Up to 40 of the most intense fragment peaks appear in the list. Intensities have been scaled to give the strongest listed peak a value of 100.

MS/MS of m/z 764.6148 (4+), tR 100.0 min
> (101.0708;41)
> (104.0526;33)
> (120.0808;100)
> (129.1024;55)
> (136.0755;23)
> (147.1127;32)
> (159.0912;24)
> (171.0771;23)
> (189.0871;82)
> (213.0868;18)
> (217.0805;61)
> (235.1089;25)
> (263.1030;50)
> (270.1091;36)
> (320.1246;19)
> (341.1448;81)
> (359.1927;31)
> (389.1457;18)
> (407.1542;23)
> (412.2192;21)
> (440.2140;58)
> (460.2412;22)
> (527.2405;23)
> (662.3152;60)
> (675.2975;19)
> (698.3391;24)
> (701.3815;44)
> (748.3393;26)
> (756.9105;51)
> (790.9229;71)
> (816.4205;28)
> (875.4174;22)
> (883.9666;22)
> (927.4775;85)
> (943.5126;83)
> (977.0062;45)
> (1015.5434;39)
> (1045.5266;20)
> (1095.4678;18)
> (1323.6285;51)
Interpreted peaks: 147.1127 -> y1 | 701.3815 -> y6 | 1323.6285 -> y11 | 662.3152 -> y11^2 | 875.4174 -> y23^3 | 217.0805 -> b2 | 129.1024 -> y1-H2O | 189.0871 -> a2 | 389.1457 -> int(SWD) | 101.0708 -> imm(Q) | 104.0526 -> imm(M) | 136.0755 -> imm(Y) | 159.0912 -> imm(W)
Plausible peptides:
* SEQSWDGLKDGILTMAPYTNM(+15.99)PDDVKK, probability 0.60
Further peaks fit a co-eluting peptide: FDGSPYLPHHLDGGLLITPDK [z=3] - 263.1030 -> b2 | 320.1246 -> b3 | 359.1927 -> y3 | 407.1542 -> b4 | 460.2412 -> y4

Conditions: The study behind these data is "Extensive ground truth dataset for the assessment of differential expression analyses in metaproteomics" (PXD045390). Digested with trypsin. Spectra from Orbitrap Exploris 480, fragmentation method HCD.